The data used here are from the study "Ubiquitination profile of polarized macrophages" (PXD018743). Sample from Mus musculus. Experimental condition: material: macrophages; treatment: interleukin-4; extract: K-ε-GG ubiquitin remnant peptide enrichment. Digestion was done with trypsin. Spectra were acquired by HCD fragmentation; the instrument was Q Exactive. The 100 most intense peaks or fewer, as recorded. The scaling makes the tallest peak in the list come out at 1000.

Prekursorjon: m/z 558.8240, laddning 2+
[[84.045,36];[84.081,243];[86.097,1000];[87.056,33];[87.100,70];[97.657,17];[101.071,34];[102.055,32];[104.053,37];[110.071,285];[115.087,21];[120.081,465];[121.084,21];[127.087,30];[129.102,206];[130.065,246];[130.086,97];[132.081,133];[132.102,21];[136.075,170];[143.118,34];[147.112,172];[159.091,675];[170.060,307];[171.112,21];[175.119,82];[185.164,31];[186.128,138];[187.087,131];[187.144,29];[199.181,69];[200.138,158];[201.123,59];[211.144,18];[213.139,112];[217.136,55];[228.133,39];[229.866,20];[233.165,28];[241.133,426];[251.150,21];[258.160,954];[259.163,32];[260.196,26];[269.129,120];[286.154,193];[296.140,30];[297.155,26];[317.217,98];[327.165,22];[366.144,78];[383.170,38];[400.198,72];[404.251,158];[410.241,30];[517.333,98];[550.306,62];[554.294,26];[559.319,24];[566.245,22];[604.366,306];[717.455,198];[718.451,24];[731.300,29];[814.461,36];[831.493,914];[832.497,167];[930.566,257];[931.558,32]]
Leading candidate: WVNISLSGIK
Conf.: very high, 99%
Calculated mass: 1115.6339 Da | Mass error: -0.4 ppm | Matched intensity: 65% | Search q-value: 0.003 | Protein: Disabled homolog 2 (Dab2, P98078) | Observed mass: 1115.633 Da
Annotation: 84.08 (imm K-NH3); 86.10 (imm L/I); 87.06 (imm N); 87.10 (imm L/I M+1); 129.10 (y1-H2O); 130.09 (y1-NH3); 143.12 (internal-GI-CO); 147.11 (y1); 159.09 (imm W); 171.11 (internal-GI); 200.14 (internal-NI-CO); 201.12 (internal-IS); 228.13 (internal-NI); 258.16 (a2); 259.16 (a2 M+1); 260.20 (y2); 286.15 (b2); 317.22 (y3); 383.17 (b3-NH3); 400.20 (b3); 404.25 (y4); 517.33 (y5); 550.31 (parent-NH3(2+)); 604.37 (y6); 717.46 (y7); 718.45 (y7 M+1); 814.46 (y8-NH3); 831.49 (y8); 832.50 (y8 M+1); 930.57 (y9)